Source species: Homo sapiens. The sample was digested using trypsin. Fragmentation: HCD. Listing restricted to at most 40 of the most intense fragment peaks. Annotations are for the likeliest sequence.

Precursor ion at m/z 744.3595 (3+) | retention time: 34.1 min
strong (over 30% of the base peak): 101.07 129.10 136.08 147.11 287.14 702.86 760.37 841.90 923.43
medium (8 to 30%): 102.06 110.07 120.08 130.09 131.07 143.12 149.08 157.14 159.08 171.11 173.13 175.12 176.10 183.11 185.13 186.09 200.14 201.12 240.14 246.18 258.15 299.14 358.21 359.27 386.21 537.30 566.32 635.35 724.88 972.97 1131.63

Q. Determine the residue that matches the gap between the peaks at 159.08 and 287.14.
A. They sit 128.06 apart, and that matches glutamine (Q) (residue mass 128.06).

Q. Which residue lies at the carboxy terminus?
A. Lysine (K).

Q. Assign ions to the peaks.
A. y1 (147.11), y2 (246.18), y3 (359.27), y10++ (537.30), y13++ (702.86), y14++ (760.37), y15++ (841.90), y16++ (923.43), y17++ (972.97), b2 (159.08), b3 (287.14), b4 (386.21), y1-H2O (129.10), y1-NH3 (130.09), a4 (358.21), int GQ (186.09), Q immonium (101.07), E immonium (102.06), Y immonium (136.08)

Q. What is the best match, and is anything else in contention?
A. TGQVYYN[Deamidated]TDDEREGGSVLVK
Confidence in the match: 0.99

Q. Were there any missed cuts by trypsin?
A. 1 missed: after R12.

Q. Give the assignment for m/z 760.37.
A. The peak at m/z 760.37 is assigned to y14++, which represents the last 14 residues (NTDDEREGGSVLVK), charge 2+.